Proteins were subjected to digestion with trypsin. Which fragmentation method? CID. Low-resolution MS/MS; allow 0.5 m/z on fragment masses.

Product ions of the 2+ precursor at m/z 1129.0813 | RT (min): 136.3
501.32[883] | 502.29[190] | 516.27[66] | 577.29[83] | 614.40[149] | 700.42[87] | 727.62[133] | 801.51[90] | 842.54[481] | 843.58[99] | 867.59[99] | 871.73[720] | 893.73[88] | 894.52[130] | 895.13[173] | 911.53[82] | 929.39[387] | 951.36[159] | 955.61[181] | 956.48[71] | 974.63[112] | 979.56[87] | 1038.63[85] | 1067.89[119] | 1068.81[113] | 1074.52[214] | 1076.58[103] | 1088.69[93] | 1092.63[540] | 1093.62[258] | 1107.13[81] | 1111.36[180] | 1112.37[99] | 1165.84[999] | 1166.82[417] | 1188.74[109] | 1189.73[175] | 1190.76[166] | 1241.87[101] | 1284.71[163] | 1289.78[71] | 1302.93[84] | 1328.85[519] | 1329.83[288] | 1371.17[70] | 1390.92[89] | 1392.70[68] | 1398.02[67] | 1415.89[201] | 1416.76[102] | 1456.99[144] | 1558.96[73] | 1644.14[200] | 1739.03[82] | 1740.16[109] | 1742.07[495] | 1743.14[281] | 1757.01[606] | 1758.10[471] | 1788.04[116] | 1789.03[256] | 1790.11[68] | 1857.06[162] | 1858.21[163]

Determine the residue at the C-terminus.
Lysine (K).

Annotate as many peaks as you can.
[(501.32, "y4"), (614.40, "y5 +L"), (727.62, "y6 +L"), (842.54, "y7 +D"), (955.61, "y8 +I"), (1165.84, "y10 +PI"), (1328.85, "y11 +Y"), (1456.99, "y12 +Q"), (1742.07, "y15 +PST"), (871.73, "y15²⁺"), (1857.06, "y16 +D"), (516.27, "b5"), (700.42, "b7 +PS"), (801.51, "b8 +T"), (1092.63, "b10 +QY"), (1189.73, "b11 +P"), (1415.89, "b13 +II"), (1757.01, "b16 +DLL"), (911.53, "b9-H2O"), (1074.52, "b10-H2O"), (1284.71, "b12-H2O"), (1739.03, "b16-H2O"), (929.39, "b9 or y16²⁺"), (502.29, "y4+i"), (843.58, "y7+i"), (956.48, "y8+i"), (1093.62, "b10+i"), (1166.82, "y10+i"), (1190.76, "b11+i"), (1329.83, "y11+i"), (1416.76, "b13+i"), (1743.14, "y15+i"), (1758.10, "b16+i"), (1858.21, "y16+i")]

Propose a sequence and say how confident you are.
SAEIDPSTQYPIIDLLPEQK
How sure: 0.99

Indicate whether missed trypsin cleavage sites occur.
It has none.

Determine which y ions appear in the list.
y4, y5, y6, y7, y8, y10, y11, y12, y15 and y16.

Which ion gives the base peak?
The ion observed at m/z 1165.84 is y10. It represents the last 10 residues (PIIDLLPEQK), charge 1+.

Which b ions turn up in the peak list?
b5, b7, b8, b10, b11, b13 and b16.